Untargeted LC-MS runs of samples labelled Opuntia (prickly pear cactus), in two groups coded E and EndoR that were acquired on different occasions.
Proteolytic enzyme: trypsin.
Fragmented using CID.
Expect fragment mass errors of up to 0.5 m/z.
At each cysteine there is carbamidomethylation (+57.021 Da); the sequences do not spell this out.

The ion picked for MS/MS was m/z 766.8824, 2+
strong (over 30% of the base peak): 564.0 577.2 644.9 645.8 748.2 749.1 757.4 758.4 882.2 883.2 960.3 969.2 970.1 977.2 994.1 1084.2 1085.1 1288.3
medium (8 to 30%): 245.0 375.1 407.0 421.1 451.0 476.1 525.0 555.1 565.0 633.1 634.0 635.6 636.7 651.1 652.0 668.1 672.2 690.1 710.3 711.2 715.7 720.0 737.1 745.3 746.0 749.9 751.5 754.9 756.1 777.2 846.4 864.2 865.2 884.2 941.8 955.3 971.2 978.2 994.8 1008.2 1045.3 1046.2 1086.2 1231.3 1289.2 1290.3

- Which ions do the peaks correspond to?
  y8 (882.2), y12²⁺ (644.9), precursor-H2O²⁺ (757.4), y9 (969.2), y10 (1084.2), y9 13C (970.1), y10 13C (1085.1), b5 (564.0), y12 (1288.3), b7 (748.2), y12 13C (1289.2), b6 (651.1), y6 (672.2), b6-H2O (633.1), y13²⁺ (710.3), a4 (421.1), y5 (525.0), b5 13C (565.0), b6 13C (652.0), b2 (245.0), b6-H2O 13C (634.0), b9 (1008.2), y11 (1231.3)

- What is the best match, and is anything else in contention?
  LMGFDSPIFNALAH
Certainty: very strong

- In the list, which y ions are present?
  y5, y6, y8, y9, y10, y11, y12 and y13.

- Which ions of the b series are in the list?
  b2, b5, b6, b7 and b9.